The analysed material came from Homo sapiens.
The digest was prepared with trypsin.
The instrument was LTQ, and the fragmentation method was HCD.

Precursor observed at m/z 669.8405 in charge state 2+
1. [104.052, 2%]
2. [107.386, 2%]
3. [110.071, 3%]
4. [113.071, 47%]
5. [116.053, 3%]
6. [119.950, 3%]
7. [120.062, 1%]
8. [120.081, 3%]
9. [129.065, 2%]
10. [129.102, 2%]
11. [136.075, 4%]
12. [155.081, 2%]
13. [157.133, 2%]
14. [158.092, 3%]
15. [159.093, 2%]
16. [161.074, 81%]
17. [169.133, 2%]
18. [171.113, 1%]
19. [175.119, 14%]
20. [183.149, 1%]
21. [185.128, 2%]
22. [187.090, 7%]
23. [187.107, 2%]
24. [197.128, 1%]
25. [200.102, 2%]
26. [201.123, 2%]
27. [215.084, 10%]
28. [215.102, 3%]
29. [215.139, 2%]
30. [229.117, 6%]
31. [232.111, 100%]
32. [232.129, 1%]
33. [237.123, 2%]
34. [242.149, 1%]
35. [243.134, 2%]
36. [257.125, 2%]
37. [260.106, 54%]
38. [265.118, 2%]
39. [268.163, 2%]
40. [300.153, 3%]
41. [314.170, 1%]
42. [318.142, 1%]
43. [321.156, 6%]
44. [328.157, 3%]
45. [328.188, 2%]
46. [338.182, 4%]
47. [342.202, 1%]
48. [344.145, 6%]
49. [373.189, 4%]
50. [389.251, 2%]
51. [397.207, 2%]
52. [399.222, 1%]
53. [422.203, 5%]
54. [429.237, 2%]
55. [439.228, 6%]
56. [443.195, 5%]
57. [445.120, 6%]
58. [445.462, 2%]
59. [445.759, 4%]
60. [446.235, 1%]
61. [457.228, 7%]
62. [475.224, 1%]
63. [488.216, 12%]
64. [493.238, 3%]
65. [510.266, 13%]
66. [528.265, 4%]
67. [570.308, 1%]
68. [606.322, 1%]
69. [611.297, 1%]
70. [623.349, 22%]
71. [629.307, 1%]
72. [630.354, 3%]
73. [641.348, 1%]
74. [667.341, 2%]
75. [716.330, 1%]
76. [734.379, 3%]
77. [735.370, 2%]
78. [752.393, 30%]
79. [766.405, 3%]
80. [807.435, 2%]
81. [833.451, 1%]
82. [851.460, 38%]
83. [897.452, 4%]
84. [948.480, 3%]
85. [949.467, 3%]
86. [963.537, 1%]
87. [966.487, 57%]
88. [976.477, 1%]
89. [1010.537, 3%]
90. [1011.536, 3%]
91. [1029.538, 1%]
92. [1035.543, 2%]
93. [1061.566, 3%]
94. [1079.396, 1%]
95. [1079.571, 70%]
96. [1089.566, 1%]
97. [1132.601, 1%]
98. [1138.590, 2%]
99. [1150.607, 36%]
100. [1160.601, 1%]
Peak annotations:
- immonium M, 104.052
- immonium Y, 136.075
- int(AL-CO), 157.133
- y1-NH3, 158.092
- a1, 161.074
- y1, 175.119
- int(AL), 185.128
- int(DV-CO), 187.107
- int(LD-CO), 201.123
- int(DV), 215.102
- int(EI-CO), 215.139
- int(LD), 229.117
- a2, 232.111
- int(TY-CO), 237.123
- int(EI), 243.134
- b2, 260.106
- int(TY), 265.118
- int(ALD), 300.153
- int(EIA), 314.170
- y2-NH3, 321.156
- int(LDV), 328.188
- y2, 338.182
- int(VEI), 342.202
- int(DVE), 344.145
- b3, 373.189
- int(ALDV), 399.222
- y3-NH3, 422.203
- y3, 439.228
- int(LDVE), 457.228
- b4, 488.216
- y4-NH3, 493.238
- y4, 510.266
- y5-NH3, 606.322
- y5, 623.349
- b6, 716.330
- y6-H2O, 734.379
- y6-NH3, 735.370
- y6, 752.393
- y7-H2O, 833.451
- y7, 851.460
- y8-H2O, 948.480
- y8-NH3, 949.467
- y8, 966.487
- y9-H2O, 1061.566
- y9, 1079.571
- y10-H2O, 1132.601
- y10, 1150.607
Match: (cam)-MALDVEIATYR - 90%
PTMs: carbamidomethylation on the N-terminus; Molecular formula: C58H95N15O19S; Calculated monoisotopic mass: 1337.6649 Da; Mass error: +1.1 ppm; Bonds covered: 10 of 10; From protein: Desmin (DES, P17661); Location: 396-406; Protein's organism: Homo sapiens; Order not fixed by the main ion series: none